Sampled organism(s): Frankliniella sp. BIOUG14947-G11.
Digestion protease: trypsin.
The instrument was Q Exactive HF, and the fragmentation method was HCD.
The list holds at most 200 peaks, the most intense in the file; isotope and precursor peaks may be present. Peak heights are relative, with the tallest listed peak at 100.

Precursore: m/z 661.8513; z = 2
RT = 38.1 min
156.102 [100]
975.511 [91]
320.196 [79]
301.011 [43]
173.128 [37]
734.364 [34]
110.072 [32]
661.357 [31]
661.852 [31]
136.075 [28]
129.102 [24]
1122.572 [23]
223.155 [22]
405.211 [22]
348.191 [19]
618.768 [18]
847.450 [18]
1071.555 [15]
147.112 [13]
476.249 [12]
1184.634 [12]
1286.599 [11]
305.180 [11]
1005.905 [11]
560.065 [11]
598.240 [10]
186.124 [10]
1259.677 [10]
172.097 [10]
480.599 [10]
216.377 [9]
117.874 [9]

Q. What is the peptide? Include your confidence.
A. K(lac)FGAISENVTGK (90%)

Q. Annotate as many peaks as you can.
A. 147.112 is y1 +K | 305.180 is y3 +TG | 734.364 is y7 | 847.450 is y8 +I | 975.511 is y10 +GA | 1122.572 is y11 +F | 348.191 is b2 +K(lac)F | 405.211 is b3 +G | 476.249 is b4 +A | 129.102 is y1-H2O | 186.124 is y2-H2O | 173.128 is a1 | 320.196 is a2 | 661.852 is parent++